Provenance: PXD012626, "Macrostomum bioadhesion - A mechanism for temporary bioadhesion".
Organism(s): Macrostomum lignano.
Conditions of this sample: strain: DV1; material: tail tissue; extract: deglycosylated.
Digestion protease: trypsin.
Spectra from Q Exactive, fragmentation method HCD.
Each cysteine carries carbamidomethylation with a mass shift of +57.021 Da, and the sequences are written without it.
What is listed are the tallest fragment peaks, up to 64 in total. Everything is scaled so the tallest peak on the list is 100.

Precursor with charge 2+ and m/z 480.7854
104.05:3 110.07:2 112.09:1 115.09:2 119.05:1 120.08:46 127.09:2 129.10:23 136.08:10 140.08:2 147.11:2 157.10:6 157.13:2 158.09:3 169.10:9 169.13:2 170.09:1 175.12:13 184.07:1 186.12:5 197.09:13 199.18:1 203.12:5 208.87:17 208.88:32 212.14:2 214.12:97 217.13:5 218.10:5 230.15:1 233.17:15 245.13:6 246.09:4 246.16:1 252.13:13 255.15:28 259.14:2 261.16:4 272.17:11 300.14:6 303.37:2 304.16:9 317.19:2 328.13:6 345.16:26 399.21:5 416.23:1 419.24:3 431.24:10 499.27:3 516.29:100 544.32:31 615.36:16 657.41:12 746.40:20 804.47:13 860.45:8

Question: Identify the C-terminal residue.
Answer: Arginine [R].

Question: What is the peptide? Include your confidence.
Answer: GVFIINAAR
Confidence: secure, 99%

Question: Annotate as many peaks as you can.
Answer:
  120.08 Imm-F
  544.32 y(5)
  129.10 a(2)
  175.12 y(1)
  804.47 y(7)
  657.41 y(6)
  431.24 y(4)
  304.16 b(3)
  157.10 b(2)
  158.09 y(1)-17
  317.19 y(3)
  246.16 y(2)
  112.09 Imm-R-17

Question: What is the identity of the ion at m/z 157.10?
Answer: The peak at m/z 157.10 is b(2): the first 2 residues (GV), charge 1+.

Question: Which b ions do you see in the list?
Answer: b2 and b3.